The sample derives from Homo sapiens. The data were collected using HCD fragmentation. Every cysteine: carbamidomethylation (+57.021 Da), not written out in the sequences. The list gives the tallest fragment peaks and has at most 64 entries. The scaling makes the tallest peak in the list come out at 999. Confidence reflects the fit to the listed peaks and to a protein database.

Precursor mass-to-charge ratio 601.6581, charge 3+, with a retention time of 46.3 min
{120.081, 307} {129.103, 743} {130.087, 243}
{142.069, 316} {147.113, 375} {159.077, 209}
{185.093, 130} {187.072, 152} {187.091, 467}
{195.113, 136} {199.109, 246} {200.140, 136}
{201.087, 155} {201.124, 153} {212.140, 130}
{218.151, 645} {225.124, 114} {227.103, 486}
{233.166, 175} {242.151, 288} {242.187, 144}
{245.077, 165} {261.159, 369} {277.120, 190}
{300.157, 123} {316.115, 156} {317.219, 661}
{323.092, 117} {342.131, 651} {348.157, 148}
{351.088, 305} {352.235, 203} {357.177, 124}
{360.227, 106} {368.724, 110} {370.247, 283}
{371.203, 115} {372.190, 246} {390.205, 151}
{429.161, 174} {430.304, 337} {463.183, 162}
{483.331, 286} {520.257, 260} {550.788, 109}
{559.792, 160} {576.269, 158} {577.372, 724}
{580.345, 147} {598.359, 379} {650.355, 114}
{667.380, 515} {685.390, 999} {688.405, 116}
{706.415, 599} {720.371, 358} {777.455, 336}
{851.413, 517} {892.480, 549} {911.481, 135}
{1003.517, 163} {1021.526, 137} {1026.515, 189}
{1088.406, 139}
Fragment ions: 120.08 = imm. F, 129.10 = y1-H2O, 130.09 = y1-NH3, 147.11 = y1, 159.08 = internal DA-CO, 185.09 = internal SP, 187.07 = internal DA, 199.11 = internal PE-CO, 200.14 = y2-H2O, 201.09 = internal AE, 201.12 = y2-NH3, 218.15 = y2, 227.10 = internal PE, 233.17 = b4-H2O++, 242.15 = internal LQ, 242.19 = b2, 245.08 = internal ED, 261.16 = internal FI, 277.12 = internal EF, 316.12 = internal EDA, 317.22 = y3, 342.13 = internal PED, 348.16 = internal AEF, 352.24 = b3-H2O, 357.18 = internal QLD, 360.23 = internal FIV, 370.25 = b3, 372.19 = internal EFI-H2O, 390.21 = internal EFI, 429.16 = internal DSPE, 430.30 = y4, 463.18 = internal DAEF, 483.33 = b4, 550.79 = y10-H2O++, 559.79 = y10++, 577.37 = y5, 580.35 = b5-H2O, 598.36 = b5, 667.38 = b6-H2O, 685.39 = b6, 688.41 = y6-H2O, 706.42 = y6, 777.46 = y7, 892.48 = y8, 911.48 = b8, 1003.52 = y9-H2O, 1021.53 = y9, 1026.52 = b9
Top hit: KLQLDSPEDAEFIVAK (prob. 0.99)
Modifications: none
Elemental formula: C81H131N19O27
Calculated mass: 1801.9462 Da
Matched intensity: 80%
Neutral mass: 1801.952 Da
Order taken from the database: K1-L2